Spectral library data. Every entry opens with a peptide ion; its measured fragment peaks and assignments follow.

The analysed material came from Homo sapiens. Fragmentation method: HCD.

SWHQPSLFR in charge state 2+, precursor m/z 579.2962
110.072 238 imm. H
120.081 124 imm. F
129.102 132
136.076 43
155.093 74
175.119 98 y1+
185.165 245
213.160 185
223.108 67
246.124 104 a2+
249.098 79
264.109 83
266.125 260 int HQ
274.119 46 b2+
276.134 36
355.070 35
357.067 56
371.700 36
393.166 90 b3-H2O+
406.195 45
411.177 240 b3+
425.221 90
428.203 99
442.740 407 y7++
478.265 59
539.235 149 b4+
569.257 76
570.785 39 parent-NH3++
619.356 999 y5+
680.292 37
697.313 56
729.400 49 y6-H2O+
730.392 83 y6-NH3+
742.393 97
747.413 384 y6+
818.463 39
844.383 121
884.472 200 y7+
943.453 165
944.457 176
Posterior probability: 0.98

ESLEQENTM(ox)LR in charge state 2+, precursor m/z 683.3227
167.056 122
175.120 288 y1+
189.087 103 a2+
199.072 266 b2-H2O+
217.083 220 b2+
225.044 223
239.096 409
243.136 292 int LE
258.110 205 int EQ
266.150 195
281.981 204
284.011 279
288.204 105 y2+
294.146 206
299.064 201
305.992 296
312.155 489 b3-H2O+
355.071 259
356.686 108
359.030 360
429.091 365
435.239 130 y3+
441.197 116 b4-H2O+
445.215 186 y7-H2O++
468.212 120
471.987 115
472.290 97 y4-CH4SO+
492.712 99
496.994 114
501.226 216
536.289 288 y4+
586.332 290 y5-CH4SO+
650.334 651 y5+
715.379 324 y6-CH4SO+
779.373 938 y6+
843.433 439 y7-CH4SO+
890.409 237 y7-NH3+
907.437 999 y7+
972.481 340 y8-CH4SO+
1036.474 586 y8+
Posterior probability: 0.99

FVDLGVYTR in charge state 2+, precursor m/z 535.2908
120.082 999 imm. F
130.066 249
132.082 81
149.046 166
158.094 81 y1-NH3+
159.093 326
170.061 184
174.068 563
175.120 251 y1+
201.125 74
219.151 971 a2+
221.086 170
232.142 201
247.146 206 b2+
271.056 88
276.169 72 y2+
281.053 591
288.082 85
299.064 722
344.108 136
344.979 77
345.227 106
362.174 274 b3+
372.104 109
415.039 195
415.688 162
422.208 75 y3-NH3+
439.233 101 y3+
442.244 77
459.272 460
538.303 77 y4+
570.304 105
588.315 425
595.324 521 y5+
657.336 198
689.311 163
708.408 463 y6+
823.437 793 y7+
867.320 180
875.367 74
Posterior probability: 0.99

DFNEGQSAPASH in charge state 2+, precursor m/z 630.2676
156.077 238 y1+
173.129 20
175.087 54
216.098 80 int QS
217.098 53
225.099 55 y2-H2O+
226.082 96 int NE-H2O
235.108 668 a2+
243.109 226 y2+
244.092 206 int NE
256.129 50 int SAP
262.119 53 int FN
263.102 220 b2+
297.119 19
301.115 58 int NEG
314.146 51 y3+
359.135 39 b3-H2O+
377.146 141 b3+
393.191 73 y4-H2O+
411.199 999 y4+
412.149 18
429.173 19 int NEGQ
478.194 44 a4+
481.211 45
482.237 189 y5+
489.159 24 b4-NH3+
506.188 94 b4+
569.269 341 y6+
621.757 40 parent-NH3++
674.245 22 b6-NH3+
679.315 45 y7-H2O+
680.301 102 y7-NH3+
697.327 50 y7+
736.335 38 y8-H2O+
737.326 54 y8-NH3+
754.347 505 y8+
865.381 52 y9-H2O+
883.388 152 y9+
980.405 63 y10-NH3+
997.431 135 y10+
Posterior probability: 0.99

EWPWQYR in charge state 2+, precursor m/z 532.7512
120.081 18
125.071 44
130.065 66
132.081 59
139.050 30
153.066 18
157.061 172
158.092 13 y1-NH3+
159.092 46 imm. W
170.060 13
175.119 62 y1+
187.087 67
199.180 15
225.102 18
253.096 17
256.144 94 int WP-CO
270.123 203
280.108 84
284.139 104 int WP
288.134 229 a2+
298.119 115 b2-H2O+
301.166 14
315.145 14 int WQ
316.129 34 b2+
321.155 13 y2-NH3+
338.182 89 y2+
366.676 29 y5-NH3++
375.190 553 y5++
395.171 12 b3-H2O+
412.198 66 int PWQ
431.206 18
448.229 20 y3-H2O+
449.214 34 y3-NH3+
466.240 253 y3+
635.294 29 y4-NH3+
652.320 416 y4+
732.346 45 y5-NH3+
749.372 999 y5+
837.457 13
838.419 37
Posterior probability: 0.99